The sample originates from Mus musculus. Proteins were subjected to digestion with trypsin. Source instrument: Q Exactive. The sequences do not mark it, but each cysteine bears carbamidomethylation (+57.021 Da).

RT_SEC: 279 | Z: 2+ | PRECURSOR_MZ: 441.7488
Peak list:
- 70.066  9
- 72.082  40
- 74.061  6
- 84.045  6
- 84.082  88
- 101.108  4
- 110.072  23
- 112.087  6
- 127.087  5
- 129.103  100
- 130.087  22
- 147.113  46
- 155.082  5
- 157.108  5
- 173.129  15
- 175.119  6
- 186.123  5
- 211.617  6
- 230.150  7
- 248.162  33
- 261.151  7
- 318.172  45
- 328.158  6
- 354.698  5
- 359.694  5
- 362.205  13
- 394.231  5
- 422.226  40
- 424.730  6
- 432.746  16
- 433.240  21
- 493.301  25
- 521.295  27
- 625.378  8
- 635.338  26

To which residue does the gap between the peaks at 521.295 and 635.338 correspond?
The gap amounts to 114.043; the matching residue is asparagine (N) at residue mass 114.043.

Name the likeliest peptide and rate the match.
1. RQHVNTK (strong, 95%)

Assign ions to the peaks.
{"147.113": "y(1)", "248.162": "y(2)", "362.205": "y(3)", "422.226": "b(3)", "521.295": "b(4)", "261.151": "b(4)²⁺", "635.338": "b(5)", "318.172": "b(5)²⁺", "129.103": "y(1)-H2O", "130.087": "y(1)-NH3", "230.150": "y(2)-H2O", "359.694": "b(6)-H2O²⁺", "394.231": "a(3)", "493.301": "a(4)", "432.746": "precursor-H2O²⁺", "433.240": "precursor-NH3²⁺", "72.082": "immonium V", "74.061": "immonium T", "84.045": "immonium Q-NH3", "84.082": "immonium K-NH3", "101.108": "immonium K", "110.072": "immonium H", "112.087": "immonium R-NH3"}